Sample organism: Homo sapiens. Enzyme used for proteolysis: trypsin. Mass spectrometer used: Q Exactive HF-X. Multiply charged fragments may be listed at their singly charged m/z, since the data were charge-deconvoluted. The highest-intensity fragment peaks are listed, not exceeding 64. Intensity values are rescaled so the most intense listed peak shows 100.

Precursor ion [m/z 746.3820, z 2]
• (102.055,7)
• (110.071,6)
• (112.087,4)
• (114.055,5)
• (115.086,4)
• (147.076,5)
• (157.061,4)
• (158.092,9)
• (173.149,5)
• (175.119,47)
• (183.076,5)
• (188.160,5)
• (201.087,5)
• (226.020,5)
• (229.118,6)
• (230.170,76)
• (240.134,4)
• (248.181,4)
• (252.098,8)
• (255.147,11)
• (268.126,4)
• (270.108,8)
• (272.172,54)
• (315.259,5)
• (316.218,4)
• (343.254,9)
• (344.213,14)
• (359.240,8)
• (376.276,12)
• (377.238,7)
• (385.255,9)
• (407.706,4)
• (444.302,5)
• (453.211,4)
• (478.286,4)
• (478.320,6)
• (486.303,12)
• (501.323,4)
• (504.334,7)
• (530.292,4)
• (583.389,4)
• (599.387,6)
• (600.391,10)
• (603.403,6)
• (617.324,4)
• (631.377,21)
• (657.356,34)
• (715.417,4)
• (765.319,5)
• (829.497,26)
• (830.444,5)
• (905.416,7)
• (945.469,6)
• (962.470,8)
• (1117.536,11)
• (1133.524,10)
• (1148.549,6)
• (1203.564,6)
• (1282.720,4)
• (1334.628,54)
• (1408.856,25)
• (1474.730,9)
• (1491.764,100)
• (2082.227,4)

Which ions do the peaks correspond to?
175.119  y1 +R
359.240  y3 +LA
962.470  y8
1148.549  y9 +W
344.213  b1 +[TMT6plex]-N
530.292  b2 +W
617.324  b3 +S
905.416  b5 +QC[Carbamidomethyl]
1133.524  b7 +VE
158.092  y1-NH3
316.218  a1
1491.764  p
102.055  immonium E
112.087  immonium R-NH3
230.170  cleaved tag

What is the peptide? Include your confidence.
[TMT6plex]-NWSQC[Carbamidomethyl]VELAR
Estimated probability: 0.99